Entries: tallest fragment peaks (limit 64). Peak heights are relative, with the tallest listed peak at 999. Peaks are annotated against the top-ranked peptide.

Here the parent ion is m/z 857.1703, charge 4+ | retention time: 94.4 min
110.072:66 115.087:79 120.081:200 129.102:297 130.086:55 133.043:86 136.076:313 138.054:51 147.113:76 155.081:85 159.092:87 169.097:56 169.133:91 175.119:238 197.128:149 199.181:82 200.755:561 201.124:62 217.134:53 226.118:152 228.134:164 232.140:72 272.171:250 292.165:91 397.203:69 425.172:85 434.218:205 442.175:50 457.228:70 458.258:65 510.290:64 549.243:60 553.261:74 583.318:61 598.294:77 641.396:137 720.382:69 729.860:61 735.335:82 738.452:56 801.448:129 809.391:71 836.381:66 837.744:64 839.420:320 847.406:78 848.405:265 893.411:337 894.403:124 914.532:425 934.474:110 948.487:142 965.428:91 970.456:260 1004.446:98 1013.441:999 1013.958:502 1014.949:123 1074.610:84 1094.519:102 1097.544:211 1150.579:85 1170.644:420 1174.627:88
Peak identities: 175.119: y(1); 434.218: y(3); 549.243: y(4); 735.335: y(6); 836.381: y(7); 893.411: y(8); 1013.441: y(18)^2+; 801.448: b(7); 914.532: b(8); 1004.446: y(18)-H2O^2+; 510.290: int PDIAL; 553.261: int PPDDK; 133.043: imm(C(cam)); 136.076: imm(Y)
Call: YLKPDIALVQVC[Carbamidomethyl]PPDDKGYC[Carbamidomethyl]SLGTSVDC[Carbamidomethyl]VR 0.90
Modified residues: carbamidomethylation on C12, carbamidomethylation on C20 and carbamidomethylation on C28
Precursor error: +1.6 ppm
Matched intensity: 32%
Bond coverage: 9 of 29
From protein: Uncharacterized protein LOC409180 isoform X1 (LOC409180, A0A7M7IMH5)
Position in protein: 157-186
Taxon: Apis mellifera
Precursor neutral mass: 3424.652 Da
Order not fixed by the main ion series: Y1-A7, V9-C12, P13-L22, S25-V26, C28-V29

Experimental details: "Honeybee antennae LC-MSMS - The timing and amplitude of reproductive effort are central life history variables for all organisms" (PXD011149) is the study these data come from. The sample was obtained from Apis mellifera. The sample was digested using trypsin. Measured on Q Exactive.